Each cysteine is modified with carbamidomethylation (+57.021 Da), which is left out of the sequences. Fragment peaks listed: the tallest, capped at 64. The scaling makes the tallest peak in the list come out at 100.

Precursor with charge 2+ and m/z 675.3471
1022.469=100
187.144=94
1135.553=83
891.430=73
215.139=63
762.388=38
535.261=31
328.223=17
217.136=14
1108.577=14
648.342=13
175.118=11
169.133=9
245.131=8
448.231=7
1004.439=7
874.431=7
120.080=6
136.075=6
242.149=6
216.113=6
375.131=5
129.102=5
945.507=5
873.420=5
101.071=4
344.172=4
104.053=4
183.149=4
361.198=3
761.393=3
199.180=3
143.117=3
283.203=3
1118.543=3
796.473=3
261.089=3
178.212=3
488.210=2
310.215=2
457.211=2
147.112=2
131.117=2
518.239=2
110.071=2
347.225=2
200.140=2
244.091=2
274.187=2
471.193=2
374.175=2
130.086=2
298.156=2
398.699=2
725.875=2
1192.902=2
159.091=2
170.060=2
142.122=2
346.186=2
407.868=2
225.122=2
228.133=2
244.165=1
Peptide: TLLMENISSWR (prob. 99%)
Calculated monoisotopic mass: 1348.6809 Da
Error: -0.9 ppm
Explained intensity: 81%
Bonds covered: 9 of 10
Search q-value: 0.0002
Order not shown by the fragments: T1-L2
Ion assignments:
Imm-M: 104.05
Imm-W: 159.09
y1: 175.12
a2: 187.14
internal-NI-CO: 200.14
b2: 215.14
internal-LM-CO: 217.14
internal-NI: 228.13
internal-EN: 244.09
internal-LM: 245.13
internal-ME: 261.09
b3-H2O: 310.22
b3: 328.22
y2-NH3: 344.17
y2: 361.20
internal-LME: 374.18
internal-MEN: 375.13
y3: 448.23
y4-NH3: 518.24
y4: 535.26
y5: 648.34
y6: 762.39
y7-H2O: 873.42
y7: 891.43
y8: 1022.47
y9: 1135.55

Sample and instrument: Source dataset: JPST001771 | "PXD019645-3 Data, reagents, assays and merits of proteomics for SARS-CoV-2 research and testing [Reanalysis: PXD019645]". The protein sample was treated with trypsin for digestion. MS used: Orbitrap Fusion Lumos.